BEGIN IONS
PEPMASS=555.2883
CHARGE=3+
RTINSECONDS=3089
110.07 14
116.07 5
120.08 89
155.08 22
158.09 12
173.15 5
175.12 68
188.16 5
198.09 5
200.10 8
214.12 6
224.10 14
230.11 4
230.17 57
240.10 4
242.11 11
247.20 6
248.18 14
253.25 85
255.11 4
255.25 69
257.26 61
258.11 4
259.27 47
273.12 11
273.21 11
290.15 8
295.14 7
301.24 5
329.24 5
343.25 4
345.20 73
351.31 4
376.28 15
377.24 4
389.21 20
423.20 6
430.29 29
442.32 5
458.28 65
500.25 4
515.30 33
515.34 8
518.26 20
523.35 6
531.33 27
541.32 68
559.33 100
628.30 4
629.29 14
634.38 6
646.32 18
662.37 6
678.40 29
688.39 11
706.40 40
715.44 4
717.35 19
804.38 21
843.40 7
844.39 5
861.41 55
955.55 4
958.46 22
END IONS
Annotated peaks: y(1) +R = 175.12, y(2) +D = 290.15, y(3) +V = 389.21, y(4) +E = 518.26, y(5) +Q = 646.32, y(6) +A = 717.35, y(7) +S = 804.38, y(8) +G = 861.41, y(9) +P = 958.46, b(1) +[+229.1629]-D = 345.20, b(2) +L = 458.28, b(3) +T = 559.33, b(4) +F = 706.40, y(1)-NH3 = 158.09, y(2)-NH3 = 273.12, y(4)-H2O = 500.25, y(5)-H2O = 628.30, y(5)-NH3 = 629.29, y(8)-H2O = 843.40, y(8)-NH3 = 844.39, b(3)-H2O = 541.32, b(4)-H2O = 688.39, a(2) = 430.29, a(3) = 531.33, a(4) = 678.40, internal-PG = 155.08, internal-AQ = 200.10, internal-PGS-H2O = 224.10, internal-QE-CO = 230.11, internal-QE-H2O = 240.10, internal-PGS = 242.11, internal-QE = 258.11, imm. F = 120.08, whole tag = 230.17
Peptide candidates:
1. [+229.1629]-DLTFPGSAQEVDR, 0.99
PTMs: a TMT 6/10/11-plex tag on the N-terminus
Molecular formula: C69[13C]4H115N18[15N]O25
Error: +0.9 ppm
Bond coverage: 12 of 12
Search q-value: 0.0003
Residues the ladder does not order: none

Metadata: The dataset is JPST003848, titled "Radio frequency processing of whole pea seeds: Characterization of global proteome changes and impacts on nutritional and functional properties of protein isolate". The sample analysed here came from Lathyrus oleraceus subsp. oleraceus. Recorded for this sample: material: seed protein isolate. The proteins underwent trypsin digestion. Note that the instrument was Q Exactive.